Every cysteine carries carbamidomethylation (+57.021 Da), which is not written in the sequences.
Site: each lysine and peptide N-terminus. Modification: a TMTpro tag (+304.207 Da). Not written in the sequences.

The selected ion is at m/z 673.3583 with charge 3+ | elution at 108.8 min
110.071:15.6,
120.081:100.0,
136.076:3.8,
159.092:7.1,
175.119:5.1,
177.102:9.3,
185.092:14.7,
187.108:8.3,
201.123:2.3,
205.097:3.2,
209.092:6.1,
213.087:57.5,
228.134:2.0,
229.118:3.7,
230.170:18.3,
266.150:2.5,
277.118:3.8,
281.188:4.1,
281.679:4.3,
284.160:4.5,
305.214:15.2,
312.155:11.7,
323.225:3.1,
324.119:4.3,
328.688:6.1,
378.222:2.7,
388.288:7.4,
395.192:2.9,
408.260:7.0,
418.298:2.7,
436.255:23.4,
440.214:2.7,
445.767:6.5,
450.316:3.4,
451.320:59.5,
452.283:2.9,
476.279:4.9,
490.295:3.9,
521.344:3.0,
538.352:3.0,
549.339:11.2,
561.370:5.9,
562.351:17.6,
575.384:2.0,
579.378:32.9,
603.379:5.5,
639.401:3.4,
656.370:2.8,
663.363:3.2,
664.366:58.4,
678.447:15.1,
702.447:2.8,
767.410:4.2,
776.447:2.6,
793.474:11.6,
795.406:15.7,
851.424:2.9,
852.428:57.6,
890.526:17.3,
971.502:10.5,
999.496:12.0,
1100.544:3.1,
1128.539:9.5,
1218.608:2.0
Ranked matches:
1. MIDMGFEPDVQK [99%]
Modified residues: only the fixed ones; Chemical formula: C77[13C]14H146N16[15N]4O26S2; Calculated monoisotopic mass: 2017.0510 Da; Intensity explained: 81%; Cleavages seen: 11 of 11; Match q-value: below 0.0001; Species: Homo sapiens; Precursor neutral mass: 2017.053 Da; Residues the ladder does not order: none
Marked peaks: 120.081 immonium F | 177.102 internal GF-CO | 185.092 internal PD-CO | 201.123 internal ID-CO | 205.097 internal GF | 213.087 internal PD | 228.134 internal VQ | 229.118 internal ID | 277.118 internal FE | 281.679 y(2)-NH3^2 | 305.214 tag ion | 312.155 internal PDV | 408.260 a(1) | 436.255 b(1) | 440.214 internal PDVQ | 445.767 y(5)^2 | 451.320 y(1) | 521.344 a(2) | 549.339 b(2) | 561.370 y(2)-H2O | 562.351 y(2)-NH3 | 579.378 y(2) | 664.366 b(3) | 678.447 y(3) | 767.410 a(4) | 776.447 y(4)-NH3 | 793.474 y(4) | 795.406 b(4) | 852.428 b(5) | 890.526 y(5) | 971.502 a(6) | 999.496 b(6) | 1100.544 a(7) | 1128.539 b(7)

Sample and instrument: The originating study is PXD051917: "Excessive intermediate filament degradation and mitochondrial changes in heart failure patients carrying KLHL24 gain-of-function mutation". Source organism: Homo sapiens. Proteins were subjected to digestion with trypsin. The spectra come from Orbitrap Exploris 480, and fragmentation was by HCD.